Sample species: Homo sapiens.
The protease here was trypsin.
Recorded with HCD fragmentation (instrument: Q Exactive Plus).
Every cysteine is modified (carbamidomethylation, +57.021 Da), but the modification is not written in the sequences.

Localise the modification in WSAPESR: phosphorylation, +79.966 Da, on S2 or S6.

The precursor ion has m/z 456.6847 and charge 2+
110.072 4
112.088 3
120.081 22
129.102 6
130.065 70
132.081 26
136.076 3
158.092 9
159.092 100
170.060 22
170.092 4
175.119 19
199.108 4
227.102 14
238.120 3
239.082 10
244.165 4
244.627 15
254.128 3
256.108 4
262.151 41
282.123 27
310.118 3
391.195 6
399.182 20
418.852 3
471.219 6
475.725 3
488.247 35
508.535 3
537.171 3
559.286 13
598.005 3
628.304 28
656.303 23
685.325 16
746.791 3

When tested against y4++ at 244.627, y2 at 262.151 and y4 at 488.247, the placement at S2 holds and the placement at S6 does not. Answer: S2 (WS[Phospho]APESR).

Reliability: 99%
Ion assignments:
  112.088 immonium R-NH3
  158.092 y1-NH3
  159.092 immonium W
  175.119 y1
  199.108 internal PE-CO
  227.102 internal PE
  244.627 y4++
  256.108 b2-H3PO4
  262.151 y2
  391.195 y3
  471.219 y4-NH3
  488.247 y4
  559.286 y5
  628.304 y6-H3PO4